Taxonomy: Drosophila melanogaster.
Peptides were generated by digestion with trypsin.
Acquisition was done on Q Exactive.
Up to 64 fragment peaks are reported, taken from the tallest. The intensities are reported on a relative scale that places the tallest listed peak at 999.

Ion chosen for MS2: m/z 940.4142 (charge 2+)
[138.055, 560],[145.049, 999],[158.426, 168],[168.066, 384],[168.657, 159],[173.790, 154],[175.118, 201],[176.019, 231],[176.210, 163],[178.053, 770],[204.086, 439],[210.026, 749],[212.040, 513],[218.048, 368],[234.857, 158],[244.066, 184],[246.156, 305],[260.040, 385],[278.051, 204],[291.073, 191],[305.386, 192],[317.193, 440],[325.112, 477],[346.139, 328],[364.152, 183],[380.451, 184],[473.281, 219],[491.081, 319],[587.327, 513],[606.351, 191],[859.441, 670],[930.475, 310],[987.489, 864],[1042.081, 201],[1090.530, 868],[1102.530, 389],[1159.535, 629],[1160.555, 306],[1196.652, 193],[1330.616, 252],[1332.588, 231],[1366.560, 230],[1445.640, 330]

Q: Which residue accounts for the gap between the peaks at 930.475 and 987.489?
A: A residue mass of 57.021, that of glycine (G), matches the observed gap of 57.014.

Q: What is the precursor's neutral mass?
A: 1878.814 Da [(m/z − 1.00728) × 2].

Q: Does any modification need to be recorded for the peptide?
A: Yes, the peptide is modified: deamidation on N9.

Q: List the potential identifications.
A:
  FTDADGNGN(deam)GAGSQGGGVAAR (confident)

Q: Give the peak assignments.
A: 175.118: y1; 246.156: y2; 317.193: y3; 346.139: b3-H2O; 364.152: b3; 473.281: y5; 587.327: y7; 859.441: y10; 930.475: y11; 987.489: y12; 1102.530: y13; 1159.535: y14; 1330.616: y16; 1445.640: y17

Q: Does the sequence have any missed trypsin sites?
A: No missed sites.

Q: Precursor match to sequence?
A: The theoretical m/z is 940.4119, which gives an error of +2.4 ppm.

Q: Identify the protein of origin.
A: FI21236p1 (rump, Q9VHC7), residues 28 to 48.

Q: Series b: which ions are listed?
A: b3.